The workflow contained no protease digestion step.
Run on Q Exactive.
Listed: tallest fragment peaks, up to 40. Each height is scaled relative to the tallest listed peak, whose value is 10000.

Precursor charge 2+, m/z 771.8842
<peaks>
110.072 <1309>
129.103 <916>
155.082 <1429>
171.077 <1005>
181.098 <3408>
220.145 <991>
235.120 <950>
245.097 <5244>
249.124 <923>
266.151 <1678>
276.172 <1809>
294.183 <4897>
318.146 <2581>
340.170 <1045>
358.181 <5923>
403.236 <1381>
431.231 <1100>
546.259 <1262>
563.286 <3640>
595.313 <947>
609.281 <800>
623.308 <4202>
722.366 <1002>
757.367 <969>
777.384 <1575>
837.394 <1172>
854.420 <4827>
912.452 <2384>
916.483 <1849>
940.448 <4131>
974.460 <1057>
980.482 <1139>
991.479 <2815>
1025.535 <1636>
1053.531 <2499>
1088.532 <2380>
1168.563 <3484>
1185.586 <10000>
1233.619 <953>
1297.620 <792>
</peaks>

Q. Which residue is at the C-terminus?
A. Asparagine (N)

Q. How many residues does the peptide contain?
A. 14 amino acid residues.

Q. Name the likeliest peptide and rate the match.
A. M(+15.99)PLPPHPGHPGYIN 99%

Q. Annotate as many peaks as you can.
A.
- 110.072: imm H
- 155.082: int. PG
- 181.098: b2-CH4SO
- 235.120: int. PH
- 245.097: b2
- 294.183: b3-CH4SO
- 318.146: int. PGY
- 340.170: b3-H2O
- 358.181: b3
- 431.231: int. PGYI
- 546.259: y5-NH3
- 563.286: y5
- 609.281: int. PGHPGY
- 623.308: int. PPHPGH
- 757.367: y7
- 837.394: y8-NH3
- 854.420: y8
- 916.483: b9-CH4SO
- 974.460: y9-NH3
- 980.482: b9
- 991.479: y9
- 1088.532: y10
- 1168.563: y11-NH3
- 1185.586: y11
- 1233.619: b12-CH4SO
- 1297.620: b12

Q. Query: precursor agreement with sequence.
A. Against the calculated m/z of 771.8797, the error is +5.8 ppm.